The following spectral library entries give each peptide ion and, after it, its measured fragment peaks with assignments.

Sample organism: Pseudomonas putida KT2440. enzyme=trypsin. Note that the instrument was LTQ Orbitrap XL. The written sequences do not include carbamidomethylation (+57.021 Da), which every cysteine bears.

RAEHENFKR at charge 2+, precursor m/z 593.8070
129.1026 = 69
157.1087 = 41 <y(1)-H2O+>
175.1192 = 683 <y(1)+>
285.0110 = 40
355.0707 = 281
357.1876 = 114 <b(3)+>
464.2247 = 20
506.7519 = 18 <b(8)++>
564.3123 = 59
576.7857 = 20
577.3094 = 190
584.8047 = 70 <precursor-H2O++>
585.2948 = 999 <precursor-NH3++>
623.2908 = 37 <b(5)+>
830.4323 = 84 <y(6)+>
884.4075 = 19 <b(7)+>
1012.5012 = 291 <b(8)+>
1030.5232 = 74 <y(8)+>
ID confidence: high

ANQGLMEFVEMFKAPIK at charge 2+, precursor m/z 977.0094
147.1128 = 267 <y(1)+>
171.1126 = 160 <internal GL>
186.0871 = 456 <b(2)+>
187.1440 = 504
215.1394 = 456
299.1713 = 225 <internal QGL>
328.1248 = 67
354.1400 = 73 <b(4)-NH3+>
357.2486 = 803 <y(3)+>
371.1648 = 422 <b(4)+>
428.2883 = 608 <y(4)+>
467.2242 = 71 <b(5)-NH3+>
484.2502 = 151 <b(5)+>
815.4680 = 80
834.4911 = 148 <y(7)+>
959.5005 = 79
963.5317 = 487 <y(8)+>
1062.6104 = 400 <y(9)+>
1113.4999 = 69
1209.6689 = 694 <y(10)+>
1338.7139 = 800 <y(11)+>
1469.7577 = 999 <y(12)+>
1639.8490 = 321 <y(14)+>
ID confidence: fairly high

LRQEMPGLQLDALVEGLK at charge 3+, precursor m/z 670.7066
155.0806 = 54 <internal PG>
159.0927 = 52
197.1287 = 51
210.0250 = 114
317.2177 = 154 <y(3)+>
396.2251 = 199 <internal PGLQ>
397.7304 = 110
446.2614 = 132 <y(4)+>
463.2483 = 147 <b(8)++>
527.2896 = 353 <b(4)+>
534.3085 = 118 <y(10)-H2O++>
545.3276 = 261 <y(5)+>
658.3278 = 931 <b(5)+>
729.4474 = 348 <y(7)+>
812.4053 = 928 <b(7)+>
844.4740 = 999 <y(8)+>
897.5112 = 120
925.4915 = 671 <b(8)+>
957.5612 = 847 <y(9)+>
958.5529 = 337
1053.5529 = 413 <b(9)+>
1068.5936 = 56 <y(10)-NH3+>
1085.6235 = 195 <y(10)+>
ID confidence: high